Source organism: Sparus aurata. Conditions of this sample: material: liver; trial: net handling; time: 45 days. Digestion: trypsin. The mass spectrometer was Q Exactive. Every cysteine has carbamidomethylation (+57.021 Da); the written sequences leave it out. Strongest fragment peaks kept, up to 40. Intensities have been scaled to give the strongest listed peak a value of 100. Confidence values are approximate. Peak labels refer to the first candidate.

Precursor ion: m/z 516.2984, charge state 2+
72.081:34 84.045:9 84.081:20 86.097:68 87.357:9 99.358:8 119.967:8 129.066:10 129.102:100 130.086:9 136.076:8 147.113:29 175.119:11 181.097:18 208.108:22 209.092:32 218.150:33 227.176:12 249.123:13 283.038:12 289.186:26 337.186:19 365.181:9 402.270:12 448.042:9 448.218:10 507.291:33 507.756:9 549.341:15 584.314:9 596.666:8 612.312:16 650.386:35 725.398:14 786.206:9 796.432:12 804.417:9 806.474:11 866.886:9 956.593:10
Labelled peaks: 147.113 [y(1)] | 218.150 [y(2)] | 289.186 [y(3)] | 402.270 [y(4)] | 549.341 [y(5)] | 650.386 [y(6)] | 806.474 [y(8)] | 129.102 [y(1)-H2O] | 130.086 [y(1)-NH3] | 208.108 [b(2)-H2O] | 209.092 [b(2)-NH3] | 365.181 [b(4)-NH3] | 612.312 [b(6)-H2O] | 725.398 [b(7)-H2O] | 796.432 [b(8)-H2O] | 507.291 [prec-H2O++] | 249.123 [internal TF] | 72.081 [imm V] | 84.045 [imm Q-NH3] | 84.081 [imm K-NH3] | 86.097 [imm L/I]
Proposed peptides:
#1 QPGVTFIAAK, secure, 99%
Modifications: none; Calculated mass: 1030.5811 Da; Intensity explained: 74%; Observed mass: 1030.582 Da